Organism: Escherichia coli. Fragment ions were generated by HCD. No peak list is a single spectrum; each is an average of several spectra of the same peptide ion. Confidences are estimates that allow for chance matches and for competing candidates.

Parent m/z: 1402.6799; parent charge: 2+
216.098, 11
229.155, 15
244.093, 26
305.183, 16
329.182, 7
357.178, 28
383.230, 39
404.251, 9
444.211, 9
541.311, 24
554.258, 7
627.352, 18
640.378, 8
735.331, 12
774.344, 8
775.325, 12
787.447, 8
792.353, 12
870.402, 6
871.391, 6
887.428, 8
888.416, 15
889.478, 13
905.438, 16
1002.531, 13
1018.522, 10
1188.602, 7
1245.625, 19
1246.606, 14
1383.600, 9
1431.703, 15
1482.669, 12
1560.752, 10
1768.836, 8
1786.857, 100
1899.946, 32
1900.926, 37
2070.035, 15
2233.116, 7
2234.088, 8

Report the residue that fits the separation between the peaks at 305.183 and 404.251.
The gap equals 99.068 and corresponds to valine (V), which has a residue mass of 99.068.

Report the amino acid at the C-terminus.
Residue: lysine (K).

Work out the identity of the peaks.
a2 216.098
b2 244.093
y3 305.183
a3 329.182
b3 357.178
y4 404.251
b4 444.211
y5 541.311
b5-H2O 554.258
y6 640.378
b6 735.331
b7-H2O 774.344
b7-NH3 775.325
y7 787.447
b7 792.353
b8-H2O 887.428
b8-NH3 888.416
b8 905.438
y9 1002.531
b9 1018.522
y11 1188.602
y12 1245.625
y13 1431.703
y14 1560.752
y16-H2O 1768.836
y16 1786.857
y19 2070.035
y20 2233.116
y20 isotope 2234.088

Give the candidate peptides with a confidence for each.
{"NELSQYGILPEEWGGESQFVHVSAK": "very strong, 99%"}

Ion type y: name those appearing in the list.
y3, y4, y5, y6, y7, y9, y11, y12, y13, y14, y16, y19 and y20.

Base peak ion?
m/z 1786.857 represents y16, namely the last 16 residues (PEEWGGESQFVHVSAK), charge 1+.

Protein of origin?
Translation initiation factor IF-2 (infB, P0A705), residues 512 to 536.

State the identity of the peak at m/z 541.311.
m/z 541.311 is labelled y5, which refers to the last 5 residues (HVSAK), charge 1+.